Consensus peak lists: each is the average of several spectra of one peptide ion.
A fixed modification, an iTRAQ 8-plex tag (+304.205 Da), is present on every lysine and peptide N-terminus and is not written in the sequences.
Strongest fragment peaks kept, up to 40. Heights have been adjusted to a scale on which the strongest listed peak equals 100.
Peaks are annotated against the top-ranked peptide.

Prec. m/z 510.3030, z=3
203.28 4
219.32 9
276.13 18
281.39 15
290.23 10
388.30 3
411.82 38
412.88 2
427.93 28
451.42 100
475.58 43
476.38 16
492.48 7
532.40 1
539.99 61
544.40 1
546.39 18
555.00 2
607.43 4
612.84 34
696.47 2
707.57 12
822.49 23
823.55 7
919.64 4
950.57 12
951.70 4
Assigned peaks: y1 +K 451.42, y2^2+ +Q 290.23, y3 +Q 707.57, y4^2+ +F 427.93, y5^2+ +E 492.48, b3 +GLA 546.39, b5 +EF 822.49, b5^2+ 411.82, b6 +Q 950.57, b6^2+ 475.58, b7^2+ +Q 539.99, b5 M+1 823.55, b6 M+1 951.70
Suggested sequence: GLAEFQQK
Confidence in the match: 99%
Elemental formula: C55[13C]14H113N17[15N]2O19 | Calculated mass: 1527.8871 Da | Bond coverage: 5 of 7 | Protein match: ATP synthase subunit delta', mitochondrial (At5g47030, Q96252) | Organism: Arabidopsis thaliana | Order not shown by the fragments: G1-A3

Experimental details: The sample was obtained from Arabidopsis thaliana. Spectra were acquired by CID fragmentation. The fragment scans are low resolution (about ±0.5 m/z).